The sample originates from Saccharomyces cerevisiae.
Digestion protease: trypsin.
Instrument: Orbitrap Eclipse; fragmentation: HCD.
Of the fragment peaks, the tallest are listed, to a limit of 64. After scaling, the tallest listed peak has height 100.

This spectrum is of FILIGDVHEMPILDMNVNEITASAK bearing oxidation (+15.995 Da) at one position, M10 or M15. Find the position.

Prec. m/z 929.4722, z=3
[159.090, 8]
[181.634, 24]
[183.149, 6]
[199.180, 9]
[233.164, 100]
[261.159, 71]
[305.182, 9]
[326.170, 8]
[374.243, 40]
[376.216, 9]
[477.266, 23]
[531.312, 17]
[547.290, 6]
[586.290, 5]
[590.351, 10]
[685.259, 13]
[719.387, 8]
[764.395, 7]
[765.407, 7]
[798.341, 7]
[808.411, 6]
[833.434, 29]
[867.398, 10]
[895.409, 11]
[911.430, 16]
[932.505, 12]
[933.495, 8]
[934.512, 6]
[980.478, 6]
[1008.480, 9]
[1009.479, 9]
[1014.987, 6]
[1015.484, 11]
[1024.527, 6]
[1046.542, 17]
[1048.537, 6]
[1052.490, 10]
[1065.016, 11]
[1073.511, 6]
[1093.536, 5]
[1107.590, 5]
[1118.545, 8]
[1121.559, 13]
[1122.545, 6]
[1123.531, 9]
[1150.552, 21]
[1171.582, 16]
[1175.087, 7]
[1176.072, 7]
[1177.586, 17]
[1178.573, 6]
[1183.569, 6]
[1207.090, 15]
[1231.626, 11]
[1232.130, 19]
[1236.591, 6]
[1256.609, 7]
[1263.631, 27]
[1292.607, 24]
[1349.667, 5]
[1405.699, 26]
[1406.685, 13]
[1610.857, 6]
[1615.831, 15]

Supporting ion data: y11 at 1177.586, y12 at 1292.607 and y13 at 1405.699. Fit: M10, not M15. The modification is placed on M10, which gives FILIGDVHEM[Oxidation]PILDMNVNEITASAK.

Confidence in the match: confident, 99%
Annotated peaks: 305.18 = y3 +SAK, 376.22 = y4 +A, 477.27 = y5 +T, 590.35 = y6 +I, 719.39 = y7 +E, 833.43 = y8 +N, 932.51 = y9 +V, 1046.54 = y10 +N, 1177.59 = y11 +M, 1292.61 = y12 +D, 1405.70 = y13 +L, 1615.83 = y15 +PI, 808.41 = y15^2+, 1014.99 = y18^2+ +HEM[Oxidation], 1150.55 = y21^2+ +GDV, 1207.09 = y22^2+ +I, 1263.63 = y23^2+ +L, 261.16 = b2 +FI, 374.24 = b3 +L, 1171.58 = b10, 586.29 = b10^2+, 1118.55 = y21-64^2+, 1175.09 = y22-64^2+, 1231.63 = y23-64^2+, 233.16 = a2, 1015.48 = y18^2+ isotope, 1232.13 = y23-64^2+ isotope